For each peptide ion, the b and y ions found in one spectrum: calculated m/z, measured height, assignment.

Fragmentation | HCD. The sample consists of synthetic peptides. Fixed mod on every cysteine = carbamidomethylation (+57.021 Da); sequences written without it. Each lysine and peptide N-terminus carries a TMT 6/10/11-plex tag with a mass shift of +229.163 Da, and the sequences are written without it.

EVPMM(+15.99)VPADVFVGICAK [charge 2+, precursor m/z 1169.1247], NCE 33
359.213;55% b1
376.276;23% y1
447.313;12% y2
458.281;100% b2
555.334;3% b3
607.344;22% y3
686.374;13% b4
703.389;2% y11^2
720.428;7% y4
777.449;28% y5
833.410;15% b5
876.517;11% y6
932.478;22% b6
940.488;6% y15^2
1023.586;13% y7
1122.654;15% y8
1215.595;4% b9
1237.681;3% y9
1308.718;4% y10
1314.663;2% b10
1405.771;28% y11
1504.839;2% y12

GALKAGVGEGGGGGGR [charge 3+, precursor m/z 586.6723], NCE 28
175.119;60% y1
232.140;6% y2
287.192;26% b1
346.183;13% y4
358.229;42% b2
403.205;9% y5
414.789;48% b4^2
450.308;45% b5^2
460.226;14% y6
471.313;34% b3
478.818;83% b6^2
517.248;100% y7
528.352;92% b7^2
556.863;38% b8^2
621.385;94% b9^2
644.352;26% y13^2
646.290;15% y8
649.895;24% b10^2
678.406;24% b11^2
700.894;22% y14^2
703.312;81% y9
706.917;31% b12^2
735.427;41% b13^2
736.413;19% y15^2
763.938;41% b14^2
792.449;57% b15^2
859.402;63% y11
930.439;77% y12
1287.697;8% y13

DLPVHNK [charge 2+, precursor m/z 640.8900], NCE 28
345.197;65% b1
376.276;46% y1
412.253;17% y5^2
458.281;84% b2
468.795;29% y6^2
490.319;42% y2
555.334;10% b3
627.378;44% y3
654.402;28% b4
726.446;9% y4
791.461;19% b5
823.499;100% y5
905.504;11% b6
936.583;37% y6

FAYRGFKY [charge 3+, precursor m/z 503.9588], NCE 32
182.081;21% y1
377.239;23% b1
384.224;43% b4^2
412.734;5% b5^2
448.276;77% b2
450.269;28% y5^2
531.800;6% y6^2
539.339;71% y2
567.319;36% y7^2
611.339;47% b3
686.407;25% y3
743.429;100% y4
971.530;9% b6

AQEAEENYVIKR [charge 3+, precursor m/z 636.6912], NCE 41
175.119;82% y1
266.692;12% y2^2
301.207;40% b1
323.234;5% y3^2
372.768;7% y4^2
429.266;38% b2
454.300;12% y5^2
511.321;31% y6^2
532.377;15% y2
558.308;73% b3
575.843;22% y7^2
629.346;57% b4
640.364;6% y8^2
645.461;14% y3
675.883;19% y9^2
740.404;10% y10^2
744.529;16% y4
758.388;100% b5
804.433;19% y11^2
887.431;48% b6
907.593;9% y5
1001.474;59% b7
1021.636;16% y6
1150.678;13% y7
1164.537;19% b8
1263.605;11% b9
1279.721;13% y8
1350.758;18% y9
1376.690;5% b10
1479.800;10% y10

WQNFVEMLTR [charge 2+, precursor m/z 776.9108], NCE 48
175.119;100% y1
276.167;20% y2
389.251;15% y3
416.250;55% b1
520.291;44% y4
544.308;48% b2
649.334;8% y5
658.351;95% b3
748.402;7% y6
805.419;55% b4
895.471;5% y7
904.488;20% b5
1009.514;5% y8
1033.530;20% b6
1137.572;5% y9